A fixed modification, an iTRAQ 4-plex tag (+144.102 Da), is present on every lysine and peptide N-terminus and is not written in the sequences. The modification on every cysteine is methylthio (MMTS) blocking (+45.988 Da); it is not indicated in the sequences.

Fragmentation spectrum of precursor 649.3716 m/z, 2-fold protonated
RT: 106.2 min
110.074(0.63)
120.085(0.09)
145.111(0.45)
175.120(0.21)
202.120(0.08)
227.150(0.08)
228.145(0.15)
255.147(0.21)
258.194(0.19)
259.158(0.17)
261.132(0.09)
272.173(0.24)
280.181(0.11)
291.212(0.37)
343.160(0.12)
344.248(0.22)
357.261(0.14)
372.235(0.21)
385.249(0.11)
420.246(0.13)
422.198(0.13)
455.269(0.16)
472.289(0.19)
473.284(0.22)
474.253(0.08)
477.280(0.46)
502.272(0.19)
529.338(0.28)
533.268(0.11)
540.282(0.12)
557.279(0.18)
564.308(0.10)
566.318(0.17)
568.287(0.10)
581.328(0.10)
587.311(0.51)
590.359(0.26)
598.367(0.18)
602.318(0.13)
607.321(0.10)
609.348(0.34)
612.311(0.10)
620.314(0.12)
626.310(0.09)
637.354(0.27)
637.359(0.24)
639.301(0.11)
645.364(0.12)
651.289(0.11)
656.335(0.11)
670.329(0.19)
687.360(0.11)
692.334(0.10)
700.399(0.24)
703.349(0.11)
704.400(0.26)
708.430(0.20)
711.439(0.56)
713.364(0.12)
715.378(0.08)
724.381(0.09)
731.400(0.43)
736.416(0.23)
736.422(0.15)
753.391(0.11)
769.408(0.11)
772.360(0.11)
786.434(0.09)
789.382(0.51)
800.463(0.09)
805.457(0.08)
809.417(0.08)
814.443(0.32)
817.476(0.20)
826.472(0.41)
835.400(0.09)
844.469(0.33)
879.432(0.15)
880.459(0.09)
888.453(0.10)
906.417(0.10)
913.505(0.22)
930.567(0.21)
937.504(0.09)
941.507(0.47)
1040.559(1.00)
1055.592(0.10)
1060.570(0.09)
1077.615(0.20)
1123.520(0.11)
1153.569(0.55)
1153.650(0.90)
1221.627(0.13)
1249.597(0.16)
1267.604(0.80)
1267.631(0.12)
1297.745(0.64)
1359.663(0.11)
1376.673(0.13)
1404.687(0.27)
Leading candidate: IVDDLNVLPR
Conf.: 0.99
Formula: C55[13C]3H100N15[15N]O17
Monoisotopic mass: 1296.7523 Da
Precursor mass error: -18.2 ppm
Bond coverage: 9 of 9
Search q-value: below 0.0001
From protein: DUF302 domain-containing protein (DN052_12985, A0A2W1KM74)
Residues whose order the peaks leave open: none
Explained peaks:
175.12 y1
272.17 y2
385.25 y3
598.37 y5
711.44 y6
826.47 y7
941.51 y8
1040.56 y9
258.19 b1
357.26 b2
472.29 b3
587.31 b4
700.40 b5
814.44 b6
913.51 b7
255.15 y2-NH3
343.16 internal DLN

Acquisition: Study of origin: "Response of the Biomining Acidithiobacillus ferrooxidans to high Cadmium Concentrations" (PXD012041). The sample was sourced from Acidithiobacillus ferrooxidans ATCC 53993. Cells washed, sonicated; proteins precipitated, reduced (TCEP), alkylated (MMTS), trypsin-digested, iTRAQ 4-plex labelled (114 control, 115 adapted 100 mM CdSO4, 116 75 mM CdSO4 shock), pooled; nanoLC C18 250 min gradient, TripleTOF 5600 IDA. Sample details: strain: ATCC 53993; material: cells; itraq mix: control (114), adapted to 100 mM CdSO4 (115), 60 min shock in 75 mM CdSO4 (116). Digest: trypsin. Source instrument: TripleTOF 5600.